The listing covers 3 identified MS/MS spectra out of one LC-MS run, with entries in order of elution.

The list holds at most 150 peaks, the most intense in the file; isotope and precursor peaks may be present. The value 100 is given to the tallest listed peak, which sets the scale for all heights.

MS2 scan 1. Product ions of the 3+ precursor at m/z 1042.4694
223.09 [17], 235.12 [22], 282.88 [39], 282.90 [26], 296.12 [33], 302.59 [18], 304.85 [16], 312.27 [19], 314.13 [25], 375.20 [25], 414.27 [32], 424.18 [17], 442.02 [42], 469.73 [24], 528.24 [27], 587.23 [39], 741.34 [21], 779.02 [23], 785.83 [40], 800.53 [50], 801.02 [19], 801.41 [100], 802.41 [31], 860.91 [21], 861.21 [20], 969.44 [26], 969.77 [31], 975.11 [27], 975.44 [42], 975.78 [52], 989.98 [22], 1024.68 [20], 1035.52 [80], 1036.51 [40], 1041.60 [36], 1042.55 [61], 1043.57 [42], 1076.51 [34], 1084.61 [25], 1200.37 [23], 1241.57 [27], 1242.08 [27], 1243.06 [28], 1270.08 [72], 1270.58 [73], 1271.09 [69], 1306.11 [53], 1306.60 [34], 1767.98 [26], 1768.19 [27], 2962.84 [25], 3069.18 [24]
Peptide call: SDPDTAGSENSSTGVEQQQATPHPSLEAER, probability 0.90
Calculated mass: 3124.3817 Da; Protein: GRIP and coiled-coil domain-containing protein 1 (GCC1, A0A671UDI2); Species: Sparus aurata
Peak labels: int(PDT-H2O) = 296.12, int(PDT) = 314.13, y3+ = 375.20, y8++ = 469.73, b6+ = 587.23, y7+ = 801.41, y7+ M+1 = 802.41, y15++ = 860.91, y28+++ = 975.11, y28+++ M+1 = 975.44, y28+++ M+2 = 975.78, y9+ = 1035.52, y9+ M+1 = 1036.51, y20++ = 1076.51, y23++ = 1241.57, y23++ M+1 = 1242.08, y24++ = 1270.08, y24++ M+1 = 1270.58, y24++ M+2 = 1271.09

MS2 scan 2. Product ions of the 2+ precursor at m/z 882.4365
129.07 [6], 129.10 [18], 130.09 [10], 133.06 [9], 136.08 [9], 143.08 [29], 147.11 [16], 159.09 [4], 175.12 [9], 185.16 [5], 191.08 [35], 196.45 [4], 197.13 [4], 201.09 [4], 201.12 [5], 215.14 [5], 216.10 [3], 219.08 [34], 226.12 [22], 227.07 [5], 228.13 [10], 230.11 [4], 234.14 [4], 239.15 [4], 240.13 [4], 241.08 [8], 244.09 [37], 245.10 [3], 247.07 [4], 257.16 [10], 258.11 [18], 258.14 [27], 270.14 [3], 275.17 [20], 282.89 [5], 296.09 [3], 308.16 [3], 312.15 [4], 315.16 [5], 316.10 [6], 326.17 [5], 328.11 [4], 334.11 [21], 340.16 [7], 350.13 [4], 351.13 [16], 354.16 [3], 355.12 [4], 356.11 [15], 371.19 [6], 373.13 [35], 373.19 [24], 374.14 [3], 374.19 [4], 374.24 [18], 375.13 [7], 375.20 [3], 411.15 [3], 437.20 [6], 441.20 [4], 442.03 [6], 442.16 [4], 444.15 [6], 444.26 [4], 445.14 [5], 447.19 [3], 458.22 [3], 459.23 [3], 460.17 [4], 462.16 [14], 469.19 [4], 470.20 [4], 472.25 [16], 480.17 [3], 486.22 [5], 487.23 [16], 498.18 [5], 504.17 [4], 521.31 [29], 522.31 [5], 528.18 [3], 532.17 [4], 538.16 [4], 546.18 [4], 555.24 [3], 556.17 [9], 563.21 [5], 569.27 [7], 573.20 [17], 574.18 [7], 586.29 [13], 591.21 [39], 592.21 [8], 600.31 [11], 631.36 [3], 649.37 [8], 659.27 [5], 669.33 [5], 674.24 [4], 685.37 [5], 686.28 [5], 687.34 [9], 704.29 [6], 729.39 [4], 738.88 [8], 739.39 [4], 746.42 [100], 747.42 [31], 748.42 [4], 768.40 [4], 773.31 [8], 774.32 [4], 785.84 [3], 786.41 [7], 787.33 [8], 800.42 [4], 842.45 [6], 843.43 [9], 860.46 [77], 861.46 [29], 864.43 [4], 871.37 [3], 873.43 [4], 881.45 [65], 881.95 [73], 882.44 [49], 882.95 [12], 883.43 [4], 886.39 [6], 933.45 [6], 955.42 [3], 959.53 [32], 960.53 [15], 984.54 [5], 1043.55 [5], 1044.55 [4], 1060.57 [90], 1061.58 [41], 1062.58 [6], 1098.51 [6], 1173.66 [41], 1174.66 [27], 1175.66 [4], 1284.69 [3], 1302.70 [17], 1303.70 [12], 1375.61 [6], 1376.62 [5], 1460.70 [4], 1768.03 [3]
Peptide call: SMDQEITVNPQFVQK, probability 0.99
Calculated mass: 1762.8560 Da; Protein: COP9 signalosome complex subunit 3 (COPS3, A0A671Y8B0); Species: Sparus aurata
Peak labels: y1-H2O+ = 129.10, y1-NH3+ = 130.09, y1+ = 147.11, a2+ = 191.08, int(IT-H2O) = 197.13, int(TV) = 201.12, int(IT) = 215.14, int(DQ-CO) = 216.10, b2+ = 219.08, int(PQ) = 226.12, int(VQ) = 228.13, int(QE-CO) = 230.11, int(DQ) = 244.09, int(DQ) M+1 = 245.10, int(MD) = 247.07, y2-H2O+ = 257.16, int(QE) = 258.11, y2-NH3+ = 258.14, y2+ = 275.17, int(TVN) = 315.16, b3-H2O+ = 316.10, b3+ = 334.11, int(NPQ) = 340.16, int(DQE-H2O) = 355.12, int(QEI) = 371.19, int(DQE) = 373.13, int(PQF) = 373.19, int(DQE) M+1 = 374.14, int(PQF) M+1 = 374.19, y3+ = 374.24, int(MDQ) = 375.13, int(QFV) = 375.20, b4-H2O+ = 444.15, b4-NH3+ = 445.14, b4+ = 462.16, int(PQFV) = 472.25, int(DQEI) = 486.22, int(NPQF) = 487.23, int(MDQE) = 504.17, y4+ = 521.31, y4+ M+1 = 522.31, a5+ = 563.21, b5-H2O+ = 573.20, b5-NH3+ = 574.18, b5+ = 591.21, b5+ M+1 = 592.21, int(PQFVQ) = 600.31, y5+ = 649.37, b6-H2O+ = 686.28, b6+ = 704.29, y6-NH3+ = 729.39, y6+ = 746.42, y6+ M+1 = 747.42, y6+ M+2 = 748.42, b7-H2O+ = 787.33, y7-NH3+ = 843.43, y7+ = 860.46, y7+ M+1 = 861.46, precursor-H2O++ = 873.43, b8-H2O+ = 886.39, y8+ = 959.53, y8+ M+1 = 960.53, y9-NH3+ = 1043.55, y9-NH3+ M+1 = 1044.55, y9+ = 1060.57, y9+ M+1 = 1061.58, y9+ M+2 = 1062.58, y10+ = 1173.66, y10+ M+1 = 1174.66, y10+ M+2 = 1175.66, y11-H2O+ = 1284.69, y11+ = 1302.70, y11+ M+1 = 1303.70

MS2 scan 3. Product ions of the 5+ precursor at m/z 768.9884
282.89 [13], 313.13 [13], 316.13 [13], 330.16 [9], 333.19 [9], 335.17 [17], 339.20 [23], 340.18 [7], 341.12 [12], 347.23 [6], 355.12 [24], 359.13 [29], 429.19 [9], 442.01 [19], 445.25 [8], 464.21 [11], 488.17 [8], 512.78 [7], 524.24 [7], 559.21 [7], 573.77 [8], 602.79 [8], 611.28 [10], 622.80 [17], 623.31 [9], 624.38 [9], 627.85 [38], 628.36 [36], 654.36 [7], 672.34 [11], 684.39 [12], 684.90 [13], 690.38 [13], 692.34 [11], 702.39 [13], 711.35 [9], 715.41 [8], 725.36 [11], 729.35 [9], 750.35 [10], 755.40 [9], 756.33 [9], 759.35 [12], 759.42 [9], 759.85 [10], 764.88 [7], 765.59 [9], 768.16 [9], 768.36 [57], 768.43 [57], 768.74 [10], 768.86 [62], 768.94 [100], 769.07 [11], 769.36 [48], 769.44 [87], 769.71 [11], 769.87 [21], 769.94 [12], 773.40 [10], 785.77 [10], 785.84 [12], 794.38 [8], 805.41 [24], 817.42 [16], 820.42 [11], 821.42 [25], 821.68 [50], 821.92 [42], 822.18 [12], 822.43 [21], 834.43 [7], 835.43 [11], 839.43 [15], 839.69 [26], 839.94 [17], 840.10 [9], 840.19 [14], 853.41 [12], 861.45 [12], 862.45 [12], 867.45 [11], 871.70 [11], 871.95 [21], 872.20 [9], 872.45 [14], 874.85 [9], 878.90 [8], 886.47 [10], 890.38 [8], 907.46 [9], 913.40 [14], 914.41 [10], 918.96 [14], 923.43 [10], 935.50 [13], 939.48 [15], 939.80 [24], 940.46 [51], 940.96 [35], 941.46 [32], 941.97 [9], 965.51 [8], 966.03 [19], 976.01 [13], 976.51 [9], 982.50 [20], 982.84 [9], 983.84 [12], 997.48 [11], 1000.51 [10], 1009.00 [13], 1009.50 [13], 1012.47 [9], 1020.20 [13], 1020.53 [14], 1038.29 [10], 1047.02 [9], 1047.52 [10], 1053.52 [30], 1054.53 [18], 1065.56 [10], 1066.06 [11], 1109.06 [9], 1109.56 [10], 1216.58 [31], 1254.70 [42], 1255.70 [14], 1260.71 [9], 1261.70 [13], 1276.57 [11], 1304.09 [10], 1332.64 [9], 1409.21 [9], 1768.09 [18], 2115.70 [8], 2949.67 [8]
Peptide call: DGWEAPQIKPFQNLSLHPASSALHYSIELFEGMK, probability 0.90
Calculated mass: 3839.8981 Da; Protein: Branched-chain-amino-acid aminotransferase (BCAT2, A0A671XD21); Species: Sparus aurata
Peak labels: int(SIE) = 330.16, y3+ = 335.17, int(PQI) = 339.20, b3-H2O+ = 341.12, b3+ = 359.13, y4+ = 464.21, b4+ = 488.17, b5+ = 559.21, y5+ = 611.28, y12-NH3++ = 725.36, precursor-NH3^5 = 765.59, y7+ = 853.41, y25+++ = 939.48, y17++ = 940.46, y17++ M+1 = 940.96, y17++ M+2 = 941.46, y17++ M+3 = 941.97, y18++ = 1009.00, y18++ M+1 = 1009.50, y9+ = 1053.52, y9+ M+1 = 1054.53, b20++ = 1109.06, b20++ M+1 = 1109.56, y10+ = 1216.58

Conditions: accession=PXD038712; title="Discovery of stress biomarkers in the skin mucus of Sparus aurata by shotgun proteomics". The origin of the sample is Sparus aurata. Experimental condition: material: skin mucus; treatment: repeated net-handling. The protease used was trypsin. Mass spectrometer used: Q Exactive.